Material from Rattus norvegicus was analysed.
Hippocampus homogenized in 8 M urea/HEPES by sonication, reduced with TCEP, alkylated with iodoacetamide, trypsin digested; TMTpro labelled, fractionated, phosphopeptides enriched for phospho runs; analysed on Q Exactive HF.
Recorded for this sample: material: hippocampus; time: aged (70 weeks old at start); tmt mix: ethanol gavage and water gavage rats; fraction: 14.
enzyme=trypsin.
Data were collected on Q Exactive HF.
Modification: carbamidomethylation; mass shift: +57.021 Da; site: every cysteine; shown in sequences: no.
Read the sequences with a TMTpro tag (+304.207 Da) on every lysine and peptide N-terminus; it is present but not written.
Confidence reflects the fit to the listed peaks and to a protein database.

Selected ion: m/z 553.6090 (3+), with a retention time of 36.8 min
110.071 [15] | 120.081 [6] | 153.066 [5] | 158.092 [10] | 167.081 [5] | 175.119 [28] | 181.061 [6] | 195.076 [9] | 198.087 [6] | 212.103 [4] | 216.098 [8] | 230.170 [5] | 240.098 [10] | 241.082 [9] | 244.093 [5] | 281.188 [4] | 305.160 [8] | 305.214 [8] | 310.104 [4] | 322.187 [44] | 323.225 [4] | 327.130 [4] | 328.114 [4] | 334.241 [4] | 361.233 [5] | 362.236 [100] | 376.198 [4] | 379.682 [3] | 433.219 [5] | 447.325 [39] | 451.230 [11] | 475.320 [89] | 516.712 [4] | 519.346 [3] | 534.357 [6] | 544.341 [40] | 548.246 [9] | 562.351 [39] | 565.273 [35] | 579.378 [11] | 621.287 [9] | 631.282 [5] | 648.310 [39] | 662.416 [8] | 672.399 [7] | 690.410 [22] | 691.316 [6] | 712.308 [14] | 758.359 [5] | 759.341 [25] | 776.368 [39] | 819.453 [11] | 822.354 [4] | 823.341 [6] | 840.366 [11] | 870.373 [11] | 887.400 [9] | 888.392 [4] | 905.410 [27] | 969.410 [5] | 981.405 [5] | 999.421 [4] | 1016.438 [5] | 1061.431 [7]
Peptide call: GISQEQM[Oxidation]NEFR (99%)
Mods: oxidation on M7; Calculated monoisotopic mass: 1657.8055 Da; Precursor mass error: -0.2 ppm; Backbone bonds with an ion: 10 of 10; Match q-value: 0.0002; Protein: Alpha-actinin-1 (Actn1, Q9Z1P2); Observed mass: 1657.805 Da; Stretches of unproven order: none
Ion assignments: b1 at 362.236 | b2 at 475.320 | y2 at 322.187 | b3-H2O at 544.341 | a2 at 447.325 | y5-CH4SO at 648.310 | b3 at 562.351 | y6-CH4SO at 776.368 | y4 at 565.273 | y1 at 175.119 | y7-CH4SO at 905.410 | b4 at 690.410 | y5 at 712.308 | b5 at 819.453 | y3 at 451.230 | y6 at 840.366 | y1-NH3 at 158.092 | y4-NH3 at 548.246 | tag ion at 305.214 | a4 at 662.416 | internal-SQ at 216.098 | y2-NH3 at 305.160 | b4-H2O at 672.399 | internal-SQ-H2O at 198.087 | immonium F at 120.081 | a3 at 534.357 | y6-NH3 at 823.341 | y7 at 969.410 | internal-NE at 244.093 | y3-H2O at 433.219 | a1 at 334.241 | y6-H2O at 822.354